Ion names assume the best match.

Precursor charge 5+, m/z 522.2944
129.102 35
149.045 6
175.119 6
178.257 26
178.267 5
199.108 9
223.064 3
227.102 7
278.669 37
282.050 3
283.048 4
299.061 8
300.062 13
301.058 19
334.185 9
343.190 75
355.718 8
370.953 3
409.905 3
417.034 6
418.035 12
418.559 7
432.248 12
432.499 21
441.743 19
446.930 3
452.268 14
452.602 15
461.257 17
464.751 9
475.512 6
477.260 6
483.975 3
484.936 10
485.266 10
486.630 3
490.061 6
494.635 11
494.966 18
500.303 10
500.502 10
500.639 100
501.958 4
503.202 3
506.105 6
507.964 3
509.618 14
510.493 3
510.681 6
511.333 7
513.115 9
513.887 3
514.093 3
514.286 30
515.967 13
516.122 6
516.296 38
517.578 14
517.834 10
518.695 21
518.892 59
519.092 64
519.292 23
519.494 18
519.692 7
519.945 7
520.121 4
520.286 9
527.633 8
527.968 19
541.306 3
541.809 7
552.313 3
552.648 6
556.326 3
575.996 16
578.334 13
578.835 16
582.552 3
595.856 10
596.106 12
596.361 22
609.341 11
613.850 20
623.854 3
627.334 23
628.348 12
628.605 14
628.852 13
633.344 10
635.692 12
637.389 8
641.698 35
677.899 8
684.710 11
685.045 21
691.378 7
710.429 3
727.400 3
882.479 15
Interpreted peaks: {"175.119": "y1", "278.669": "y4^2", "334.185": "y5-H2O^2", "343.190": "y5^2", "355.718": "b6^2", "418.559": "b12^3", "441.743": "b8^2", "452.268": "y11^3", "452.602": "y11^3 isotope", "461.257": "b13^3", "464.751": "y7^2", "477.260": "b9^2", "484.936": "b14^3", "485.266": "b14^3 isotope", "509.618": "y13^3", "514.286": "y8^2", "518.695": "parent-H2O^5", "518.892": "parent-NH3^5", "519.092": "parent-NH3^5 isotope", "519.292": "parent-NH3^5 2nd isotope", "519.494": "parent-NH3^5 3rd isotope", "527.633": "b15^3", "541.306": "b10^2", "552.313": "y14^3", "552.648": "y14^3 isotope", "556.326": "y4", "575.996": "y15^3", "578.334": "y9^2", "578.835": "y9^2 isotope", "613.850": "y10^2", "627.334": "b12^2", "633.344": "y17^3", "641.698": "b18^3", "677.899": "y11^2", "684.710": "b19^3", "685.045": "b19^3 isotope", "691.378": "b13^2", "710.429": "b6", "882.479": "b8"}
Possible sequences:
1) PKRKAEGDAKGDKAKVKDEPQRR (0.99)
Modified residues: none
Formula: C109H191N39O35
Calculated monoisotopic mass: 2606.4365 Da
Mass error: -0.3 ppm
Intensity explained: 51%
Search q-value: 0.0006
Neutral mass: 2606.436 Da
Residues the ladder does not order: P1-E6, G7-D8, G11-D12, K17-D18, P20-R22

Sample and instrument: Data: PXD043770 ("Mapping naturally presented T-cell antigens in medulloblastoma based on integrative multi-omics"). The sample was taken from Homo sapiens. Digestion enzyme: none used. The instrument in this experiment was Orbitrap Fusion Lumos; ions were fragmented by HCD.